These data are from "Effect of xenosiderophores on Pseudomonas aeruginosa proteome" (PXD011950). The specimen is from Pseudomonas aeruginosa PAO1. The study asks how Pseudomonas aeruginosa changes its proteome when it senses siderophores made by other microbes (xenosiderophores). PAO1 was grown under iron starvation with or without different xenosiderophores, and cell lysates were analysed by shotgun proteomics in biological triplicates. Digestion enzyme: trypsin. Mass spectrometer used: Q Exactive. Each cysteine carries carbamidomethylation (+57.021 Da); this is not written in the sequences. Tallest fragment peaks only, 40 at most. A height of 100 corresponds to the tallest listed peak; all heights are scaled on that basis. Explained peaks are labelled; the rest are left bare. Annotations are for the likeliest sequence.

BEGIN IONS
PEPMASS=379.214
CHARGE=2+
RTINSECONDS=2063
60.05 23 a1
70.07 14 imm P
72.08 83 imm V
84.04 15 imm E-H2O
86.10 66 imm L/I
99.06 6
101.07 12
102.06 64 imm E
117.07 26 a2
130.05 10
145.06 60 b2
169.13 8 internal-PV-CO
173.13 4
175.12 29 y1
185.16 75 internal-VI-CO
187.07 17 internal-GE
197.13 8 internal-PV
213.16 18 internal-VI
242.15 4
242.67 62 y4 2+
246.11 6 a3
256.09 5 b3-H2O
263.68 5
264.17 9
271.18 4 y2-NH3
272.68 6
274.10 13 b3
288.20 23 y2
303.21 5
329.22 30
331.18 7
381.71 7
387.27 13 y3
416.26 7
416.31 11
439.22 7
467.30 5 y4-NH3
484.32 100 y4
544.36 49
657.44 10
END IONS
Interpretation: SGEPVIR
Confidence: 99%
PTMs: none
Calculated mass: 756.4130 Da
Explained intensity: 80%
Cleavages seen: 5 of 6
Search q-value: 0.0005
Protein: Bifunctional protein PutA (putA, Q9I5F6)
Precursor neutral mass: 756.413 Da